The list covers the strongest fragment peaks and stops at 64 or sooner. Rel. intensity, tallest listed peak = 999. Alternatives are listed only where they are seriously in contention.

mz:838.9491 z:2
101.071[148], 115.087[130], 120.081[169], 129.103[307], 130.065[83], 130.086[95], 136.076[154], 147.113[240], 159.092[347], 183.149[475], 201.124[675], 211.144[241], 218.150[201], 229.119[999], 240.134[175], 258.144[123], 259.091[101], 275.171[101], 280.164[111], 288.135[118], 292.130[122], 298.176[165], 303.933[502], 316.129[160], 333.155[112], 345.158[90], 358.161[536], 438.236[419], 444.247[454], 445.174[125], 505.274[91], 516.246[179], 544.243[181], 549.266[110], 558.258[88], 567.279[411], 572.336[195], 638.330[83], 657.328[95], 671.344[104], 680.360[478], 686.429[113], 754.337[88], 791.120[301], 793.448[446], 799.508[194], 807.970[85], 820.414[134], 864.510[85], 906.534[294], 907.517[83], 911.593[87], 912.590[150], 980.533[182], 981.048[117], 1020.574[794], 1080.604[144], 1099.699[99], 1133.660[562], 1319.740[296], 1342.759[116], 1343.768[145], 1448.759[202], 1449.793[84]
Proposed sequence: VEEWLNLLLEYQK
Conf.: secure
Next best: n/a
Elemental formula: C79H121N17O23; Monoisotopic mass: 1675.8821 Da; Explained intensity: 61%; Protein match: Dystrophin (Dmd, P11531); Location: 1669-1681; Species: Mus musculus; Order not shown by the fragments: V1-E2
Fragment ions:
mz,ion
147.11,y1
275.17,y2
438.24,y3
567.28,y4
680.36,y5
793.45,y6
906.53,y7
1020.57,y8
1133.66,y9
1319.74,y10
229.12,b2
358.16,b3
544.24,b4
657.33,b5
129.10,y1-18
130.09,y1-17
258.14,y2-17
549.27,y4-18
754.34,b6-17
201.12,a2
516.25,a4
259.09,internal-EE
288.14,internal-EW-28
292.13,internal-YQ
316.13,internal-EW
445.17,internal-EEW
558.26,internal-EEWL
101.07,immonium Q
136.08,immonium Y
159.09,immonium W

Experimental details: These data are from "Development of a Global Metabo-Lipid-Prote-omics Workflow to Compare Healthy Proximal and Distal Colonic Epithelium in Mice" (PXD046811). This sample is of Mus musculus origin. Sample details: genotype: wild type; health: healthy. For digestion, trypsin was used. MS2 spectra: HCD, acquired on Q Exactive HF-X.